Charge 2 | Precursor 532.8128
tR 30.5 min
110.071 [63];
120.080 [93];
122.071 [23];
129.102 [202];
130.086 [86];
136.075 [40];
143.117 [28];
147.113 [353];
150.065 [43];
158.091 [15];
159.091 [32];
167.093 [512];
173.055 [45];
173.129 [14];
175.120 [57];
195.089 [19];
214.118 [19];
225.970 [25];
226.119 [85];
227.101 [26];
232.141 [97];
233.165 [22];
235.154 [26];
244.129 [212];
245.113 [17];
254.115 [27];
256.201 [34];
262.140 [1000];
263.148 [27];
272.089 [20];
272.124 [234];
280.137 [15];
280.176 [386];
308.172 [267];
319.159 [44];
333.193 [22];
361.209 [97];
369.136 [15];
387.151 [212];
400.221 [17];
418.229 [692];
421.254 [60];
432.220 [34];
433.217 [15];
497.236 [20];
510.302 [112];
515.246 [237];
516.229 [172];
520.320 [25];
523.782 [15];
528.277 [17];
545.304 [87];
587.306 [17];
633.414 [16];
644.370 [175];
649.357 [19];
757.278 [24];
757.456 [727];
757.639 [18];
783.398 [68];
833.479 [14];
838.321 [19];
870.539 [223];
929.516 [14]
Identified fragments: 110.071 imm. H; 158.091 y1-NH3; 167.093 a1; 175.120 y1; 232.141 y2; 280.176 a2; 308.172 b2; 421.254 b3; 432.220 y4; 520.320 b4; 528.277 y5-NH3; 545.304 y5; 633.414 b5; 644.370 y6; 757.456 y7; 833.479 b7; 870.539 y8
Interpretation: H(cam)IIVLAEGR - 55%; alternatively (cam)-HIIVLAEGR - 30%
Measured neutral mass: 1063.611 Da

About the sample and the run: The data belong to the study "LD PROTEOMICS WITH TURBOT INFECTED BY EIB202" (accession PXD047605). Source species: Scophthalmus maximus. Liver homogenised in sucrose buffer, lipid droplets purified by ultracentrifugation and washing, proteins extracted; 4D label-free LC-MS/MS on Q Exactive HF. Experimental condition: material: liver lipid droplets; time: 48 hours post-injection; treatment: PBS injection (control). Peptides were produced with trypsin as the protease. These are HCD spectra acquired on Q Exactive HF.